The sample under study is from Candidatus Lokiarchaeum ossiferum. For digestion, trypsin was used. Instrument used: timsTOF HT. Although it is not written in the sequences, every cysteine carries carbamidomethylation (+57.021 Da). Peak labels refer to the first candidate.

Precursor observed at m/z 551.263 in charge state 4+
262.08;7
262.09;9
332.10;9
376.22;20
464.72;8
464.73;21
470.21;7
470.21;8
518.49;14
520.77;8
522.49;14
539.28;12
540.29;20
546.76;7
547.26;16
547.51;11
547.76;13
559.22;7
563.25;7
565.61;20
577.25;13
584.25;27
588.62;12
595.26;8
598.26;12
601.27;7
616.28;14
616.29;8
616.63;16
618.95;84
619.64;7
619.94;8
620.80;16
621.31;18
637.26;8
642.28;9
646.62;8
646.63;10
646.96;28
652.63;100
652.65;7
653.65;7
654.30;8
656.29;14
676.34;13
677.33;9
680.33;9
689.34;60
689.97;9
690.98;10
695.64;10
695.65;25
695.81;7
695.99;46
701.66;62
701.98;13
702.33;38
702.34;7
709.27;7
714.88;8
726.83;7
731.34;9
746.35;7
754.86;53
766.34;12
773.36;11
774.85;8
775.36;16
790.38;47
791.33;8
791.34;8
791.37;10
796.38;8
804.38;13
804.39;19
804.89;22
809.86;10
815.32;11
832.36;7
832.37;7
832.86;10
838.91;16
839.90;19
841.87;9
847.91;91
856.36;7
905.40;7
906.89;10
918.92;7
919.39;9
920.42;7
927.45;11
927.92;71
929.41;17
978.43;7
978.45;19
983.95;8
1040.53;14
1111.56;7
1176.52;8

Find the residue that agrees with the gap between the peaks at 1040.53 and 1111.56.
gap=71.03; residue=alanine (A); residue mass=71.04

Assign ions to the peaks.
- 262.09: internal-TC
- 376.22: y3
- 520.77: y8++
- 539.28: y4
- 546.76: prec-H2O++++
- 565.61: y14+++
- 577.25: b5-H2O
- 595.26: b5
- 618.95: y15+++
- 620.80: y10++
- 621.31: y10++ isotope
- 652.63: y16+++
- 676.34: y5
- 680.33: y11-H2O++
- 689.34: y11++
- 701.66: y17+++
- 746.35: y12-NH3++
- 754.86: y12++
- 773.36: y6-NH3
- 790.38: y6
- 804.39: y13++
- 804.89: y13++ isotope
- 832.37: b14++
- 838.91: y14-H2O++
- 847.91: y14++
- 905.40: b15-NH3++
- 918.92: y15-H2O++
- 927.45: y7
- 927.92: y15++
- 978.45: y16++
- 1040.53: y8
- 1111.56: y9

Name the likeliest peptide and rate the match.
1. VFTCSVMHEALHNHYTQK | confident, 99%